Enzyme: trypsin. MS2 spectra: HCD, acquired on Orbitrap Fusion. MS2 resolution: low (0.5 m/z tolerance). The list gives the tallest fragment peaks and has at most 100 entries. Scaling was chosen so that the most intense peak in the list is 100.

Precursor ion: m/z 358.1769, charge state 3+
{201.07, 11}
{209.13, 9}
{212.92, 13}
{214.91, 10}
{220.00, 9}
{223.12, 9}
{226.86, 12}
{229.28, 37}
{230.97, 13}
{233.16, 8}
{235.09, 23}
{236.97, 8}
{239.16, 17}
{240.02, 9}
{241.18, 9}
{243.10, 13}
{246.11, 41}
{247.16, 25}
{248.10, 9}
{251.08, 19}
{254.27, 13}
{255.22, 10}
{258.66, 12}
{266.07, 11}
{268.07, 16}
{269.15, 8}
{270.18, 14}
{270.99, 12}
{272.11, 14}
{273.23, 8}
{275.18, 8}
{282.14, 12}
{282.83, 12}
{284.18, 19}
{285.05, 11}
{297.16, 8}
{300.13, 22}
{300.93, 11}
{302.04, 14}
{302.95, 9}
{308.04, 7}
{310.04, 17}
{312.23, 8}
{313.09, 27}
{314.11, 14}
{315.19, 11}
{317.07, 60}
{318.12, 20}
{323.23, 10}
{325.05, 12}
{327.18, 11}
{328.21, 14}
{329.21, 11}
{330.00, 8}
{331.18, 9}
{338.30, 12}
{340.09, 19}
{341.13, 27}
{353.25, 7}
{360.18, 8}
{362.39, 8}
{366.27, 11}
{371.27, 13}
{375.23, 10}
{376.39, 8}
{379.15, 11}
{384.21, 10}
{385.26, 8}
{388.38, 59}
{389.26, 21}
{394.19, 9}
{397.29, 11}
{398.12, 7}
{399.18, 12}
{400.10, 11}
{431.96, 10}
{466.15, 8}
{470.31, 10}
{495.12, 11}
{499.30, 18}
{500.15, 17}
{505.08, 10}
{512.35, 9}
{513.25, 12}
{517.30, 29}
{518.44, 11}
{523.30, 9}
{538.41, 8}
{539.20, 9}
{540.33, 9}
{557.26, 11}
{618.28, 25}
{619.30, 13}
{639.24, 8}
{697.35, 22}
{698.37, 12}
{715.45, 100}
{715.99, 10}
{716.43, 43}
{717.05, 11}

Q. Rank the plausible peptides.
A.
1. YGHPTEAAAR (98%)

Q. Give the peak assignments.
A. {"715.45": "y7", "317.07": "y3", "388.38": "y4", "246.11": "y2", "517.30": "y5", "618.28": "y6", "389.26": "y4 isotope", "619.30": "y6 isotope", "518.44": "y5 isotope"}

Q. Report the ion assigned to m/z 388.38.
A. m/z 388.38 is identified as y4, representing the last 4 residues (AAAR), charge 1+.

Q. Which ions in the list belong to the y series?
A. y2, y3, y4, y5, y6 and y7.

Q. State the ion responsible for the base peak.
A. Peak at m/z 715.45, assigned y7: the last 7 residues (PTEAAAR), charge 1+.

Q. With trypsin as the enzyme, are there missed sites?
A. Missed cleavages: none.